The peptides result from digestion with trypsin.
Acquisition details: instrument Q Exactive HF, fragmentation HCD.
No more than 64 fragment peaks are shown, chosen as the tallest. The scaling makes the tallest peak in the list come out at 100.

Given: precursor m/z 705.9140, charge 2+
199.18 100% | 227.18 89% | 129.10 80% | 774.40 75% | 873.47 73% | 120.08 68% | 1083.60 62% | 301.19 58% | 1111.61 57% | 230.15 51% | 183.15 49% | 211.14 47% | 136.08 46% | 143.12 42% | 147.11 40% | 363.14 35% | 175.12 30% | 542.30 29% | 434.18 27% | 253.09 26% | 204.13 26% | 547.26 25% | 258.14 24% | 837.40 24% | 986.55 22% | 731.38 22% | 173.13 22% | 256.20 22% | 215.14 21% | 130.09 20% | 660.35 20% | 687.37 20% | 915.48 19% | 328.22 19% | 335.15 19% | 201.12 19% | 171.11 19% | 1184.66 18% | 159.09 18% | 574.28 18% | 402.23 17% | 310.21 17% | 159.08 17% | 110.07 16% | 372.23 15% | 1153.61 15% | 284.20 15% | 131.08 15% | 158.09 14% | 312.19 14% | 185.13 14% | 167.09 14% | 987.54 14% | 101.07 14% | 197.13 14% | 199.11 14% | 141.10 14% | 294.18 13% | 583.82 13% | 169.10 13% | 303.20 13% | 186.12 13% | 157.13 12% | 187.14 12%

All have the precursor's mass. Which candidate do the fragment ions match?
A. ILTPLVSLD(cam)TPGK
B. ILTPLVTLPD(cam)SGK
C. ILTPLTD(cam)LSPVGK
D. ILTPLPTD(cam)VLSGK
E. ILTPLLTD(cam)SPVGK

Answer: A
How many b and y ions match? 14 for A, 10 for B, 10 for C, 9 for D and 10 for E.

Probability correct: 0.90
Assignments: y1 147.11; y2 204.13; y3 301.19; y4 402.23; y5 574.28; y6 687.37; y7 774.40; y8 873.47; y9 986.55; y10 1083.60; y10^2 542.30; y11 1184.66; b2 227.18; b3 328.22; y1-H2O 129.10; y1-NH3 130.09; y2-H2O 186.12; y11-H2O^2 583.82; b3-H2O 310.21; a2 199.18; int. LTP-H2O 294.18; int. LTP 312.19